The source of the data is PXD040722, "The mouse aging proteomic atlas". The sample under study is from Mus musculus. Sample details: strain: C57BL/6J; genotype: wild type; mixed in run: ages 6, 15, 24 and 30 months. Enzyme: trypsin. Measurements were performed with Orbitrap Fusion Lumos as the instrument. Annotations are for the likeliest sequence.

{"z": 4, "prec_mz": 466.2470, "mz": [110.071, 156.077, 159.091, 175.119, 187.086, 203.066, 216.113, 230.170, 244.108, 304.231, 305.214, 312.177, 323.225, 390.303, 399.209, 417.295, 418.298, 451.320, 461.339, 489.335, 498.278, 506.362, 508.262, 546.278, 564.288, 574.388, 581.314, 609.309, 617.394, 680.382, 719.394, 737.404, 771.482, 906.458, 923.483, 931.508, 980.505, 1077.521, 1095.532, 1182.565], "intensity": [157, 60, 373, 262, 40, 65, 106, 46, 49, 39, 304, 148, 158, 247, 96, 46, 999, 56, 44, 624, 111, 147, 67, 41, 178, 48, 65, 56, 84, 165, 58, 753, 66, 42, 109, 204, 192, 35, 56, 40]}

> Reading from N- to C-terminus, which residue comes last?
Arginine (R)

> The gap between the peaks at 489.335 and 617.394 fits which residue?
The separation is 128.059, consistent with glutamine (Q) at residue mass 128.059.

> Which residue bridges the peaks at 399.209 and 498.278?
Difference 99.069, in line with valine (V) (residue mass 99.068).

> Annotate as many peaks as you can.
b1 = 418.298; y7-CH4SO = 737.404; b2 = 489.335; imm. W = 159.091; intact tag = 305.214; y1 = 175.119; a1 = 390.303; y9-CH4SO = 980.505; y6-CH4SO = 680.382; imm. H = 110.071; y2 = 312.177; y4 = 498.278; y8-CH4SO = 923.483; int. GW-CO = 216.113; y3 = 399.209; b3 = 617.394; y5-CH4SO = 581.314; int. GW = 244.108; a2 = 461.339

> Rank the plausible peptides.
1. [TMTpro]-LAQSNGWGVM[Oxidation]VSHR - almost certain

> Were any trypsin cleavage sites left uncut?
Missed sites: 0.